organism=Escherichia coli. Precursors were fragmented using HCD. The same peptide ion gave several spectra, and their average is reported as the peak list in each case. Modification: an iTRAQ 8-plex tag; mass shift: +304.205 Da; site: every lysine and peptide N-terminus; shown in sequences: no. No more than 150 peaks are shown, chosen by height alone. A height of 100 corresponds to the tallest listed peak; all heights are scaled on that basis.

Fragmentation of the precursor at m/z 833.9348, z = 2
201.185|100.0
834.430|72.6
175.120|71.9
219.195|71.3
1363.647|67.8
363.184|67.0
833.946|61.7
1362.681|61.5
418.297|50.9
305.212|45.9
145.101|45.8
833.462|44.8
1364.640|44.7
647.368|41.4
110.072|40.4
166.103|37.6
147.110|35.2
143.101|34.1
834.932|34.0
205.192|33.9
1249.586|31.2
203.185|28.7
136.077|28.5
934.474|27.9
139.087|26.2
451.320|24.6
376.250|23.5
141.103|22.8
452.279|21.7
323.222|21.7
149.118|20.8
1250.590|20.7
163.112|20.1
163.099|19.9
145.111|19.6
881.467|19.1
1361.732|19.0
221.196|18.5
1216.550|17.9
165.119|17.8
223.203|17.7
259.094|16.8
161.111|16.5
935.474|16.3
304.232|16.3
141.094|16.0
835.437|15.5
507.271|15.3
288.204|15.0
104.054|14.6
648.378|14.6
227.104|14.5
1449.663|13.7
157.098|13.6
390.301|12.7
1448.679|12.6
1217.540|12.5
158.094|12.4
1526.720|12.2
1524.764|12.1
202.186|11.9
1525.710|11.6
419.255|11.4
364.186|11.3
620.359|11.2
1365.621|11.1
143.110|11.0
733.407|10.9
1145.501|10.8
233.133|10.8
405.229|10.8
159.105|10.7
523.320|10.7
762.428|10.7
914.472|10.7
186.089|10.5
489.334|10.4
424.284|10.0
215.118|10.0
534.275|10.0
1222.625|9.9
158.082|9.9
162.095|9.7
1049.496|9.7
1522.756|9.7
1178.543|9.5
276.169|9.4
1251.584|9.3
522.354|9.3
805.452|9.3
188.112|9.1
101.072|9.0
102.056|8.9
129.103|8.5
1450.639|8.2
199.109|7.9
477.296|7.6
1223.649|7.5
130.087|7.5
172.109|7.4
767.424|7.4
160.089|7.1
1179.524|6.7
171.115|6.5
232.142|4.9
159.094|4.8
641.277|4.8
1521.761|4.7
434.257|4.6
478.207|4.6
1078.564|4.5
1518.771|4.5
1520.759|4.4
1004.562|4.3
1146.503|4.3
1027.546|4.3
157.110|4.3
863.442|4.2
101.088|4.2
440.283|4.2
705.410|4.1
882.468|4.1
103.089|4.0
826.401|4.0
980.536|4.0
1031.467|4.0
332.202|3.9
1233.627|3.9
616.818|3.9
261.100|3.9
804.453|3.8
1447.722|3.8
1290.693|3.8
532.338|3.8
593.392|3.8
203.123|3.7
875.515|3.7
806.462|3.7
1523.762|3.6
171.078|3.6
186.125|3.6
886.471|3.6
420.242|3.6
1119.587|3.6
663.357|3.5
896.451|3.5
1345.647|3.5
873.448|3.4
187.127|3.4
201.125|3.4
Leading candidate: LAEN(deam)ASLEEMVR
Chance of being right: 90%
Other possibilities: none
Elemental formula: C63[13C]7H119N18[15N]O25S
Calculated monoisotopic mass: 1665.8550 Da
Bonds covered: 9 of 11
Protein: ATP-dependent 6-phosphofructokinase isozyme 2 (pfkB, P06999)
Residues: 266-277
Protein's organism: Escherichia coli
Order taken from the database: S6-L7, M10-V11
Interpreted peaks:
175.120: y1
405.229: y3
534.275: y4
863.442: y7
934.474: y8
1049.496: y9
1178.543: y10
1249.586: y11
418.297: b1
489.334: b2
733.407: b4
804.453: b5
1004.562: b7
157.110: y1-H2O
158.094: y1-NH3
390.301: a1
705.410: a4
833.946: p++
102.056: imm E
104.054: imm M
305.212: whole tag
935.474: y8 isotope
1250.590: y11 isotope
1251.584: y11 2nd isotope